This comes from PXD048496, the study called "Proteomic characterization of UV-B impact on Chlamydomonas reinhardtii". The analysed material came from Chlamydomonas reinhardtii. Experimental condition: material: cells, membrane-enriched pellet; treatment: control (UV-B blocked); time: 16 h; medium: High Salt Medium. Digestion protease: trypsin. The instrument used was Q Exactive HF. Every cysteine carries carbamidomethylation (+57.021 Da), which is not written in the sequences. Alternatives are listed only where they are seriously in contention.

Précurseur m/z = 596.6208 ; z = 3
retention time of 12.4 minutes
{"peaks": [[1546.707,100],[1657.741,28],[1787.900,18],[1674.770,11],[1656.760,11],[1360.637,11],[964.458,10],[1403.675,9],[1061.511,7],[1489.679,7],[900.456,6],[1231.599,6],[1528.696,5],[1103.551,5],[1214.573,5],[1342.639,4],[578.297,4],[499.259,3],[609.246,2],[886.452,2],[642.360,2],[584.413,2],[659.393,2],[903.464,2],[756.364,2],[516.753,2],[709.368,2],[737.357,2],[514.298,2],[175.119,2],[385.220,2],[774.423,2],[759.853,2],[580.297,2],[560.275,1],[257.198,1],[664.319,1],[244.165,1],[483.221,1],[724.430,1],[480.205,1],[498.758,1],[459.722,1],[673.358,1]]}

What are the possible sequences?
1) LQGEEQAEEDRVASAR [0.99]

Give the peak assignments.
175.119 is y1, 516.753 is y9++, 642.360 is y6-NH3, 659.393 is y6, 756.364 is b7, 774.423 is y7, 886.452 is y8-NH3, 903.464 is y8, 1103.551 is y10, 1214.573 is y11-NH3, 1231.599 is y11, 1342.639 is y12-H2O, 1360.637 is y12, 1489.679 is y13, 1528.696 is y14-H2O, 1546.707 is y14, 1656.760 is y15-H2O, 1657.741 is y15-NH3, 1674.770 is y15

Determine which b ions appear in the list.
b7.

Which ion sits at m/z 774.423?
m/z 774.423 is y7: the last 7 residues (DRVASAR), charge 1+.